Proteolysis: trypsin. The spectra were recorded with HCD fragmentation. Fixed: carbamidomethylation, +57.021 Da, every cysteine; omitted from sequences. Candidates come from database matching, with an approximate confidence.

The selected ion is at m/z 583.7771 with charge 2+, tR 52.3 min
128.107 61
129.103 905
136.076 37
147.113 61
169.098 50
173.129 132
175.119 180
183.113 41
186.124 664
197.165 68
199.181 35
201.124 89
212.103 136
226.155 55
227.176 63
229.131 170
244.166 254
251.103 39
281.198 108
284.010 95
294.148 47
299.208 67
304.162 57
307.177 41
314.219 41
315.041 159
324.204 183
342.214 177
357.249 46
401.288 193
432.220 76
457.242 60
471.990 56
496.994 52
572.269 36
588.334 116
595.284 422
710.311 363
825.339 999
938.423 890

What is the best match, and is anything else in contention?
{"[Carbamyl]-GKLDDYQER": "secure, 99%"}

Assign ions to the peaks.
Y immonium at 136.08; y1 at 175.12; b2-NH3 at 212.10; b2 at 229.13; y2 at 304.16; a3 at 314.22; b3-H2O at 324.20; b3 at 342.21; y3 at 432.22; b4 at 457.24; b5 at 572.27; y4 at 595.28; y5 at 710.31; y6 at 825.34; y7 at 938.42

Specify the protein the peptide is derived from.
Caprin-1 (CAPRIN1, Q14444), residues 73 to 81.

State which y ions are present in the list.
y1, y2, y3, y4, y5, y6 and y7.

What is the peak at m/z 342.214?
The ion at m/z 342.214 is b3, corresponding to the first 3 residues (GKL), charge 1+.

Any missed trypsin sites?
1 (after K2).